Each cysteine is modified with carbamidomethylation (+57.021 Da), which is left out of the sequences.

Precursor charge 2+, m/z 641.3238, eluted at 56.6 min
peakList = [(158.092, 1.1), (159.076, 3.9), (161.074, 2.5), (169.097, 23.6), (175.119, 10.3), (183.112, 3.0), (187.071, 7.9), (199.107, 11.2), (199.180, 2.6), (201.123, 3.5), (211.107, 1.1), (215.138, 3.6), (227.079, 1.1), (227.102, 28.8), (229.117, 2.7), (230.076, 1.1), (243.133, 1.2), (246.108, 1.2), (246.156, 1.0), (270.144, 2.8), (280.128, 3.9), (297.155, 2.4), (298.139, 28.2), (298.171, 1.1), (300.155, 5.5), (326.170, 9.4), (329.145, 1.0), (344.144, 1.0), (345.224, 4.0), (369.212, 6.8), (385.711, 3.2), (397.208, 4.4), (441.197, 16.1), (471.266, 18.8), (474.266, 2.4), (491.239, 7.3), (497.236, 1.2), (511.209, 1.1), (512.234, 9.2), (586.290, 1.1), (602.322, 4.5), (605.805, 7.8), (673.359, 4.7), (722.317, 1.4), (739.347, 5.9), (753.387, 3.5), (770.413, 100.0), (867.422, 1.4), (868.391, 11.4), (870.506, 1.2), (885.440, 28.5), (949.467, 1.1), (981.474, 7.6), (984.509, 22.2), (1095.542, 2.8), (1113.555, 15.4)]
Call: APEVDPAQEAVR
Confidence: confident
Calculated mass: 1280.6361 Da
Mass error: -2.4 ppm
Backbone bonds with an ion: 10 of 11
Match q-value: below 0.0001
Protein: Type-4 uracil-DNA glycosylase (udgA, Q5LX74)
Neutral mass: 1280.633 Da
Residues whose order the peaks leave open: A10-V11
Peak identities: 158.09 = y1-NH3 | 169.10 = b2 | 175.12 = y1 | 199.11 = internal-PE-CO | 201.12 = internal-EV-CO | 211.11 = internal-EV-H2O | 227.10 = internal-PE | 229.12 = internal-EV | 270.14 = a3 | 280.13 = b3-H2O | 297.16 = internal-PAQ | 298.14 = b3 | 300.16 = internal-EAV | 326.17 = internal-PEV | 329.15 = internal-AQE | 344.14 = internal-EVD | 345.22 = y3 | 369.21 = a4 | 385.71 = y7^2 | 397.21 = b4 | 441.20 = internal-PEVD | 474.27 = y4 | 497.24 = internal-PAQEA | 512.23 = b5 | 602.32 = y5 | 605.81 = y11^2 | 673.36 = y6 | 753.39 = y7-NH3 | 770.41 = y7 | 867.42 = y8-H2O | 885.44 = y8 | 984.51 = y9 | 1095.54 = y10-H2O | 1113.56 = y10

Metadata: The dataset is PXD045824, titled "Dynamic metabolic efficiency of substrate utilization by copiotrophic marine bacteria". Species listed for the study: Alteromonas macleodii and Ruegeria pomeroyi DSS-3. Experimental condition: strain: DSS-3; material: cells; medium: acetate. Protease for the digest: trypsin. Spectra from Orbitrap Fusion.